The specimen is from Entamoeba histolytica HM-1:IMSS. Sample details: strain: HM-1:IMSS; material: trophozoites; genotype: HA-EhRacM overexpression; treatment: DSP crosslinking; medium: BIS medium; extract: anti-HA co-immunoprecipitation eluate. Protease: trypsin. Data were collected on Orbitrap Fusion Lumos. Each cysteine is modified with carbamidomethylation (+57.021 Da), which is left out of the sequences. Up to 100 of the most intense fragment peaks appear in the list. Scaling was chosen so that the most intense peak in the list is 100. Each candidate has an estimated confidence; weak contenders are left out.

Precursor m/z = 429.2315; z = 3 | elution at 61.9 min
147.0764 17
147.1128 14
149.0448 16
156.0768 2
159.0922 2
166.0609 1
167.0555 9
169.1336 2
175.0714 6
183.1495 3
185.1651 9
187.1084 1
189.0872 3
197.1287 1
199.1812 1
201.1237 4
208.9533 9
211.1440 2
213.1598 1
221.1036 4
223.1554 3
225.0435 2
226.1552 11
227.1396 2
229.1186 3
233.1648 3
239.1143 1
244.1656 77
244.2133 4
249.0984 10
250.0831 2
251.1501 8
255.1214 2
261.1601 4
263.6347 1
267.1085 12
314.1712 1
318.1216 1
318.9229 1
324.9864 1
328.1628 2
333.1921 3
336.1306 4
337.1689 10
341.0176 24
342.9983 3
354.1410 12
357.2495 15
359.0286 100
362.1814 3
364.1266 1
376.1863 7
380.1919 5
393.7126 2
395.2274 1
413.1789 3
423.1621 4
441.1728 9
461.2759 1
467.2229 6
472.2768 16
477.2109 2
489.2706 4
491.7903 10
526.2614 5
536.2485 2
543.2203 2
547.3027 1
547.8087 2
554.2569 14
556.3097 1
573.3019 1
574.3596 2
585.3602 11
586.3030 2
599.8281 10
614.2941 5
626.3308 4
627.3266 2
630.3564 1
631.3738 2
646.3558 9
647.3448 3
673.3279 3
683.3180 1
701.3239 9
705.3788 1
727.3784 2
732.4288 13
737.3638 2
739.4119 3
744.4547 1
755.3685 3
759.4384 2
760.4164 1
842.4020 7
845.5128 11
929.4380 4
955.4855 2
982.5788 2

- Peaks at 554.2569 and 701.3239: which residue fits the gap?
  Observed 147.0670, residue mass 147.0684, matched to phenylalanine (F).

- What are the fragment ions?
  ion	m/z
y1 +K	147.11
y2 +P	244.17
y3 +L	357.25
y4 +D	472.28
y5 +I	585.36
y6 +F	732.43
y7 +L	845.51
y8 +H	982.58
y8^2	491.79
y9^2 +E	556.31
y10^2 +S	599.83
b2 +SS	175.07
b4 +EH	441.17
b5 +L	554.26
b6 +F	701.32
b8 +ID	929.44
y2-H2O	226.16
y2-NH3	227.14
y9-H2O^2	547.30
b4-H2O	423.16
b5-H2O	536.25
b6-H2O	683.32
a2	147.08
a4	413.18
a5	526.26
a6	673.33
internal SEH-H2O	336.13
internal SEH	354.14
internal EHL-H2O	362.18
internal FID	376.19
internal EHL	380.19
internal SEHL	467.22
internal LFID	489.27

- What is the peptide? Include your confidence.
  SSEHLFIDLPK
Match confidence: near certain, 99%
Competing matches: none

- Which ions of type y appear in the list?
  y1, y2, y3, y4, y5, y6, y7, y8, y9 and y10.

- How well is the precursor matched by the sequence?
  That is an error of +1.0 ppm, since the calculated m/z is 429.2311.